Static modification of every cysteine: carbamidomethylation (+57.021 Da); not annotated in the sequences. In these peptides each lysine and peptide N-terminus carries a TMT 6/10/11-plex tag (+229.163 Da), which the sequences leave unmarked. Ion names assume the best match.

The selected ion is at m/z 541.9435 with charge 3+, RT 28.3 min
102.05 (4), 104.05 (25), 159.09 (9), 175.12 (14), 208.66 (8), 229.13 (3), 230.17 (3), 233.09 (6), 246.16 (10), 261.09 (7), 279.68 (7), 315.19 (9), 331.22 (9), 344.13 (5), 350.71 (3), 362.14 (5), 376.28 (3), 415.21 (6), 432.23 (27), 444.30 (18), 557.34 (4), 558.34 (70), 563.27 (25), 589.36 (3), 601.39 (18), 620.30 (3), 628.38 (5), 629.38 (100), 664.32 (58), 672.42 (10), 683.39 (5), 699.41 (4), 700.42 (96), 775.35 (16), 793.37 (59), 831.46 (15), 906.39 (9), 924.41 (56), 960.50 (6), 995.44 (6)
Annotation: y1 at 175.12, y2 at 246.16, y3 at 432.23, y4 at 563.27, y5 at 664.32, y6 at 793.37, y7 at 924.41, y8 at 995.44, b1 at 331.22, b2 at 444.30, b3 at 558.34, b4 at 629.38, b5 at 700.42, b6 at 831.46, b7 at 960.50, y2-NH3 at 229.13, y3-NH3 at 415.21, y6-H2O at 775.35, y7-H2O at 906.39, b5-NH3 at 683.39, a4 at 601.39, a5 at 672.42, internal TM at 233.09, internal ME at 261.09, internal MET-H2O at 344.13, internal MET at 362.14, E immonium at 102.05, M immonium at 104.05, W immonium at 159.09, whole tag at 230.17
Sequence: TINAAMETMWAR (99%)
Elemental formula: C67[13C]4H115N18[15N]O20S2 | Bond coverage: 11 of 11 | Taxon: Chaetomium thermophilum

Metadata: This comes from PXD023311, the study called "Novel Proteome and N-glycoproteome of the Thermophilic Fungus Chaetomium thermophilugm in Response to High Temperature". The sample analysed here came from Thermochaetoides thermophila. Recorded for this sample: strain: CGMCC 3.17990; material: mycelium; medium: CCM medium; time: 3 days growth; temperature: 30, 50 and 55 °C mixed in one TMT set; fraction: 1. Enzymatic digestion was performed using trypsin. Precursors were fragmented using HCD; instrument: Q Exactive Plus.